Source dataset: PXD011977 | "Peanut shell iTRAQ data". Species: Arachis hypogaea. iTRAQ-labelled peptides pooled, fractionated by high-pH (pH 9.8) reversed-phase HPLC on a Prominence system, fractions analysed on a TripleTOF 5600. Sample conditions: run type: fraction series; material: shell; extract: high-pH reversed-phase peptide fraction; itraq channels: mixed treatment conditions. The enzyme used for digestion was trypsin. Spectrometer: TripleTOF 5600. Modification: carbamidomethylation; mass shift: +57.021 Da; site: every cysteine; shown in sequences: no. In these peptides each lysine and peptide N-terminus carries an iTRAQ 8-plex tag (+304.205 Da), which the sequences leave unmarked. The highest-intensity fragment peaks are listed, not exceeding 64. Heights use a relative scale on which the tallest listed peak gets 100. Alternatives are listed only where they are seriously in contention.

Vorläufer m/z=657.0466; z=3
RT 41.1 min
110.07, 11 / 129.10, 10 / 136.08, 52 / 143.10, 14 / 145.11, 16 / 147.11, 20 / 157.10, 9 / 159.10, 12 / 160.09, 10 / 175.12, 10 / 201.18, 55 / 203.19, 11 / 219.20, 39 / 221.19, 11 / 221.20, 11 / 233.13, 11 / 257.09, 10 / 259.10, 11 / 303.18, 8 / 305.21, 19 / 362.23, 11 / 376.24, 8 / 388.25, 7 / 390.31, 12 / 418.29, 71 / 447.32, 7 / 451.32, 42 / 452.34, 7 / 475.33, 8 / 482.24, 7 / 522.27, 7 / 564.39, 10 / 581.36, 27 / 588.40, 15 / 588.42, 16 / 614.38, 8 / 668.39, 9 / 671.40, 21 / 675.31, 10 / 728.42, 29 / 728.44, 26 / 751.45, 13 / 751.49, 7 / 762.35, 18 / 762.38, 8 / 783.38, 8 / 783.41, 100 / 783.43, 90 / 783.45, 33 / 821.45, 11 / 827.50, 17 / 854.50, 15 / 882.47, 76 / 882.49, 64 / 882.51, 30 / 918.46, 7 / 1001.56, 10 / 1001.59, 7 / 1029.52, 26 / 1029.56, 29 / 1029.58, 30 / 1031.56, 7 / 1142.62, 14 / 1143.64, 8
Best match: LYSDVFIVGGYK
Assignment confidence: 99%
Mods: only the fixed ones | Share of listed intensity explained: 37% | Cleavages seen: 11 of 11
Fragment annotation: 136.08 Y immonium; 418.29 b1; 451.32 y1; 581.36 b2; 614.38 y2; 668.39 b3; 671.40 y3; 728.42 y4; 783.43 b4; 827.50 y5; 854.50 a5; 882.49 b5; 1029.56 b6; 1142.62 b7